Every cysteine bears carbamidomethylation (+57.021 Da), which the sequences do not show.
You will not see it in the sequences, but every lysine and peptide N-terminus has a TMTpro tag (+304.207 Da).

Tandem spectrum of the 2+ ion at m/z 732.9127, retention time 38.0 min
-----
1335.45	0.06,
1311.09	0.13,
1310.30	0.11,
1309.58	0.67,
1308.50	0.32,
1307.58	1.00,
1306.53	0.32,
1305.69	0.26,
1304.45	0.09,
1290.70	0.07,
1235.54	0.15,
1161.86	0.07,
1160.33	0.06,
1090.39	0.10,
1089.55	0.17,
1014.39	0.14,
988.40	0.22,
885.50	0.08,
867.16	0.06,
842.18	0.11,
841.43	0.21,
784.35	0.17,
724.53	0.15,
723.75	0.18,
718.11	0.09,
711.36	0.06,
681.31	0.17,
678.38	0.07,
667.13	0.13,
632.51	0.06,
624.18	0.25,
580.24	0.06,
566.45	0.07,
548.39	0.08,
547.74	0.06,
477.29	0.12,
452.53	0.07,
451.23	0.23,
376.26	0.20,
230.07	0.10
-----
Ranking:
* ATFSSSEK	0.99
PTMs: only the fixed ones
Molecular formula: C52[13C]14H107N11[15N]4O21
Theoretical neutral mass: 1463.8117 Da
Share of listed intensity explained: 32%
Protein's organism: Homo sapiens
Precursor neutral mass: 1463.811 Da
Residues whose order the peaks leave open: none
Interpreted peaks:
b1	376.26
y1	451.23
b2	477.29
y2	580.24
b3	624.18
y3	667.13
b4	711.36
precursor-H2O++	723.75
y5	841.43
b6	885.50
y6	988.40
b7	1014.39
y7	1089.55
y7 iso1	1090.39

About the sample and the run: Sample species: Homo sapiens. Cleavage enzyme: trypsin. Mass spectrometer Orbitrap Fusion Lumos, fragmentation CID. The fragment scans are low resolution (about ±0.5 m/z).